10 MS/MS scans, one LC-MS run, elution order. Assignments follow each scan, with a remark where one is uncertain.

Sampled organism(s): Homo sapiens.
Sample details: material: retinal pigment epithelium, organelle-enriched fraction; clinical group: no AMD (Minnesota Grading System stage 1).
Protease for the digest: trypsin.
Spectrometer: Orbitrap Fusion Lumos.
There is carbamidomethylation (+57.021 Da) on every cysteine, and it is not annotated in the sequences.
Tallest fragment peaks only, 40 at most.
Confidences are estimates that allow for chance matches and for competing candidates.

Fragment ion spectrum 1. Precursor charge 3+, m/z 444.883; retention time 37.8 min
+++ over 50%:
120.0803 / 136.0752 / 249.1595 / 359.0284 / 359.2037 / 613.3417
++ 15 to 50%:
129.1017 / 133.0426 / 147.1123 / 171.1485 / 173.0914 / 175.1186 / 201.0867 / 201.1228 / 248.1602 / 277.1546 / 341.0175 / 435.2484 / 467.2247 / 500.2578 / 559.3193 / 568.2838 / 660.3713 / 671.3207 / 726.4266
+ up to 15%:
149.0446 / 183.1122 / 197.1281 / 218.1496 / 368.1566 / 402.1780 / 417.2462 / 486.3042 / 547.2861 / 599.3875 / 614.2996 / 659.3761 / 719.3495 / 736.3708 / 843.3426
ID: HTEVFCSIPSR
Certainty: firm, 99%
Calculated mass: 1331.6292 Da | Bonds covered: 6 of 10 | Protein match: Beta,beta-carotene 15,15'-dioxygenase (BCO1, Q9HAY6) | Protein positions: 218-228 | Organism: Homo sapiens | Measured neutral mass: 1331.627 Da
Peak annotations: 175.1186 is y1 +R, 359.2037 is y3 +PS, 559.3193 is y5 +SI, 719.3495 is y6 +C, 368.1566 is b3 +HTE, 467.2247 is b4 +V, 843.3426 is b7-H2O, 120.0803 is imm. F, 133.0426 is imm. C(cam)

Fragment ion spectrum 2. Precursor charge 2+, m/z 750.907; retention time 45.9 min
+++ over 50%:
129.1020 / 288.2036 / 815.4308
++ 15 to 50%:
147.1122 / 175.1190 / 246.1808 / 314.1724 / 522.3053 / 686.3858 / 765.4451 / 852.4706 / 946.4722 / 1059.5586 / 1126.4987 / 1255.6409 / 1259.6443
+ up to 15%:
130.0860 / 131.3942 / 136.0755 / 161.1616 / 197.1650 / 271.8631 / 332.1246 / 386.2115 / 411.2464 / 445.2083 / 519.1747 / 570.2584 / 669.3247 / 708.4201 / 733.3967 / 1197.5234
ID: KIAELMPGASGAEVK
Certainty: good, 90%
Calculated mass: 1499.8018 Da | Bonds covered: 6 of 14 | Protein match: 26S proteasome regulatory subunit 8 (PSMC5, P62195) | Protein positions: 346-360 | Organism: Homo sapiens | Measured neutral mass: 1499.799 Da
Peak annotations: 147.1122 is y1 +K, 246.1808 is y2 +V, 815.4308 is y9, 946.4722 is y10 +M, 1059.5586 is y11 +L, 1259.6443 is y13 +AE, 686.3858 is b6, 1255.6409 is b13, 129.1020 is y1-H2O, 130.0860 is y1-NH3, 765.4451 is b7-H2O, 314.1724 is int(IAE)

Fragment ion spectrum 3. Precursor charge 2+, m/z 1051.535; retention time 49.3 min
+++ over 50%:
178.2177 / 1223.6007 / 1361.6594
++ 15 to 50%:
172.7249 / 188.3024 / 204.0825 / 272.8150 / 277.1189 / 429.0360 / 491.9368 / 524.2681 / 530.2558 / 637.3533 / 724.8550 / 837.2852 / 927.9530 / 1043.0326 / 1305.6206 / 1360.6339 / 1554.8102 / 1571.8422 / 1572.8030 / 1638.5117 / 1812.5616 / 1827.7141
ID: TANKDHLVTAYNHLFETK
Certainty: good, 90%
Calculated mass: 2101.0593 Da | Bonds covered: 5 of 17 | Protein match: Peptidyl-prolyl cis-trans isomerase FKBP3 (FKBP3, Q00688) | Protein positions: 53-70 | Organism: Homo sapiens | Measured neutral mass: 2101.055 Da
Peak annotations: 524.2681 is y4, 637.3533 is y5 +L, 1223.6007 is y10, 1572.8030 is y13 +HLV, 530.2558 is b5, 927.9530 is b16 2+, 1554.8102 is y13-H2O, 724.8550 is b13-NH3 2+, 1043.0326 is precursor-NH3 2+

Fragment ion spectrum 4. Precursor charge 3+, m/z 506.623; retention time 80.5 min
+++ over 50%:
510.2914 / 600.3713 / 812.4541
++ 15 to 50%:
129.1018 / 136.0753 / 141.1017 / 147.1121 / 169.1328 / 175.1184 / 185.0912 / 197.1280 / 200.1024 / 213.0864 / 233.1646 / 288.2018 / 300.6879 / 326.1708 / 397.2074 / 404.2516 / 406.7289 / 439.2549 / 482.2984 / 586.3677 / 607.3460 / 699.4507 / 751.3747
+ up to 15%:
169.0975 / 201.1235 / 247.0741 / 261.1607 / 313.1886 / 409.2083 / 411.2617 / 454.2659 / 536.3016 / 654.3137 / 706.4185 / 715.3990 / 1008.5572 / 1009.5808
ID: APLDIPVPDPVKEK
Certainty: firm, 99%
Calculated mass: 1516.8501 Da | Bonds covered: 9 of 13 | Protein match: Proteasome activator complex subunit 1 (PSME1, Q06323) | Protein positions: 59-72 | Organism: Homo sapiens | Measured neutral mass: 1516.847 Da
Peak annotations: 147.1121 is y1 +K, 404.2516 is y3 +KE, 600.3713 is y5 +PV, 300.6879 is y5 2+, 715.3990 is y6 +D, 812.4541 is y7 +P, 406.7289 is y7 2+, 1008.5572 is y9 +PV, 169.0975 is b2 +AP, 397.2074 is b4 +LD, 510.2914 is b5 +I, 607.3460 is b6 +P, 706.4185 is b7 +V, 129.1018 is y1-H2O, 141.1017 is a2, 482.2984 is a5, 169.1328 is int(PV-CO), 185.0912 is int(PD-CO), 197.1280 is int(PV), 213.0864 is int(PD), 326.1708 is int(PLD), 409.2083 is int(PVPD), 439.2549 is int(PLDI), 454.2659 is int(PVKE)

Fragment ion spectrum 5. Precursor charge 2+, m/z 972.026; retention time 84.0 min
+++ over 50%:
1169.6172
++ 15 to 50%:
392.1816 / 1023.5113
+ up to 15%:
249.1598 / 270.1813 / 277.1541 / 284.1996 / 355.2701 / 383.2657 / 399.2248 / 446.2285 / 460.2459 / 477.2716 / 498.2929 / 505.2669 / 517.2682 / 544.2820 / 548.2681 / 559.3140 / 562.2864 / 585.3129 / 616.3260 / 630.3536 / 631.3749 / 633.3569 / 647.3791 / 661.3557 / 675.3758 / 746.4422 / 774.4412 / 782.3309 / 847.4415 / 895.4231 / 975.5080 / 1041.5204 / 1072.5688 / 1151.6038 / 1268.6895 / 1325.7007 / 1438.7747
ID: LYDILGVPPGASENELKK
Certainty: firm, 99%
Calculated mass: 1942.0411 Da | Bonds covered: 10 of 17 | Protein match: DnaJ homolog subfamily A member 2 (DNAJA2, O60884) | Protein positions: 9-26 | Organism: Homo sapiens | Measured neutral mass: 1942.037 Da
Peak annotations: 631.3749 is y5, 847.4415 is y7 +SE, 975.5080 is y9 +GA, 1072.5688 is y10 +P, 1169.6172 is y11 +P, 585.3129 is y11 2+, 1268.6895 is y12 +V, 1325.7007 is y13 +G, 1438.7747 is y14 +L, 277.1541 is b2 +LY, 392.1816 is b3 +D, 505.2669 is b4 +I, 675.3758 is b6 +LG, 774.4412 is b7 +V, 1151.6038 is y11-H2O, 249.1598 is a2, 477.2716 is a4, 647.3791 is a6, 746.4422 is a7, 270.1813 is int(LGV), 284.1996 is int(ILG), 383.2657 is int(ILGV), 399.2248 is int(DILG)

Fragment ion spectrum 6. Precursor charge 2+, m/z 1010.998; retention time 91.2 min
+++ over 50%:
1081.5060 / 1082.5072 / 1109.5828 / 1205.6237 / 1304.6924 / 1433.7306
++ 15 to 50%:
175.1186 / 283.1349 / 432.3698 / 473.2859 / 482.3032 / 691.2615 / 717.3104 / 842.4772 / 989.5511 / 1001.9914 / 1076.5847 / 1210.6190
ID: AADDSKEVESFQQLLNAR
Certainty: good, 90%
Calculated mass: 2019.9861 Da | Bonds covered: 8 of 17 | Protein match: Vacuolar protein sorting-associated protein 52 homolog (VPS52, Q8N1B4) | Protein positions: 579-596 | Organism: Homo sapiens | Measured neutral mass: 2019.981 Da
Peak annotations: 175.1186 is y1 +R, 473.2859 is y4 +LNA, 842.4772 is y7 +QQL, 989.5511 is y8 +F, 1076.5847 is y9 +S, 1205.6237 is y10 +E, 1304.6924 is y11 +V, 1433.7306 is y12 +E, 717.3104 is b7, 1001.9914 is precursor-H2O 2+

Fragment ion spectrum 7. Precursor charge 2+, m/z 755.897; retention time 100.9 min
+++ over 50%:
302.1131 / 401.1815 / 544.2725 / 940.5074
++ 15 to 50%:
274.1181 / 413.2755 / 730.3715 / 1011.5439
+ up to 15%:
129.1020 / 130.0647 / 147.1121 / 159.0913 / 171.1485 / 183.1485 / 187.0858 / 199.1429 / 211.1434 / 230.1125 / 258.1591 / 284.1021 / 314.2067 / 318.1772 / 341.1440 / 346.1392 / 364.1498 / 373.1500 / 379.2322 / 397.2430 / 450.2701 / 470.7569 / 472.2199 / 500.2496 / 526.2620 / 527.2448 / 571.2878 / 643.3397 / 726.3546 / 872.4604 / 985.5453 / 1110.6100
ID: DWVVAPISVPENGK
Certainty: firm, 99%
Calculated mass: 1509.7827 Da | Bonds covered: 9 of 13 | Protein match: Cadherin-3 (CDH3, P22223) | Protein positions: 108-121 | Organism: Homo sapiens | Measured neutral mass: 1509.779 Da
Peak annotations: 147.1121 is y1 +K, 318.1772 is y3 +NG, 544.2725 is y5 +PE, 643.3397 is y6 +V, 730.3715 is y7 +S, 940.5074 is y9 +PI, 470.7569 is y9 2+, 1011.5439 is y10 +A, 1110.6100 is y11 +V, 302.1131 is b2 +DW, 401.1815 is b3 +V, 500.2496 is b4 +V, 571.2878 is b5 +A, 129.1020 is y1-H2O, 526.2620 is y5-H2O, 527.2448 is y5-NH3, 284.1021 is b2-H2O, 274.1181 is a2, 171.1485 is int(VV-CO), 183.1485 is int(PI-CO), 199.1429 is int(VV), 211.1434 is int(PI), 341.1440 is int(PEN), 397.2430 is int(PISV), 159.0913 is imm. W

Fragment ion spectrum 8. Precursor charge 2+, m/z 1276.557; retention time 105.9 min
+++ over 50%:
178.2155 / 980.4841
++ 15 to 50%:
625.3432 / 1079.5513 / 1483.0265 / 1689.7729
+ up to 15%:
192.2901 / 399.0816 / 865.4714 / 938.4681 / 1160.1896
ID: LFPEFDDSDYDEVPEEGPGAPAR
Certainty: tentative, 60%
Measured neutral mass: 2551.099 Da
Peak annotations: 625.3432 is y7, 980.4841 is y10 +PEE, 1079.5513 is y11 +V

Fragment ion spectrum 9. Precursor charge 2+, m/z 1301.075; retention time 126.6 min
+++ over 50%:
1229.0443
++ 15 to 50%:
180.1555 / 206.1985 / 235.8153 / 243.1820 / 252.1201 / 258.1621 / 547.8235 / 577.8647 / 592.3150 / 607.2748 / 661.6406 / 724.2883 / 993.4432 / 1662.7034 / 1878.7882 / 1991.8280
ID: GSPPASILSEDEFYDALSDSESER
Certainty: good, 90%
Calculated mass: 2600.1402 Da | Bonds covered: 6 of 23 | Protein match: Oxysterol-binding protein-related protein 1 (OSBPL1A, Q9BXW6) | Protein positions: 464-487 | Organism: Homo sapiens | Measured neutral mass: 2600.135 Da
Peak annotations: 607.2748 is y5, 993.4432 is y9, 1662.7034 is y14, 1878.7882 is y16 +SE, 1991.8280 is y17 +L, 1229.0443 is y22 2+, 592.3150 is b7-H2O

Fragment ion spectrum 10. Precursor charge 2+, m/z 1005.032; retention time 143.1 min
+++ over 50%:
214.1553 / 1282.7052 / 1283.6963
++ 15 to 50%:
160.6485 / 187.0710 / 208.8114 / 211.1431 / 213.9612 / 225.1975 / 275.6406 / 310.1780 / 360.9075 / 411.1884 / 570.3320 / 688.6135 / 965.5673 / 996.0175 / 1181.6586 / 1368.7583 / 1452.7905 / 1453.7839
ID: QLGEEGITAEAILNFLYK
Certainty: good, 90%
Calculated mass: 2008.0517 Da | Bonds covered: 5 of 17 | Protein match: Retinal-specific phospholipid-transporting ATPase ABCA4 (ABCA4, P78363) | Protein positions: 467-484 | Organism: Homo sapiens | Measured neutral mass: 2008.049 Da
Peak annotations: 310.1780 is y2 +YK, 570.3320 is y4 +FL, 1181.6586 is y10, 1282.7052 is y11 +T, 1452.7905 is y13 +GI, 411.1884 is b4-NH3, 214.1553 is a2, 996.0175 is precursor-H2O 2+, 187.0710 is int(GE), 1453.7839 is y13 13C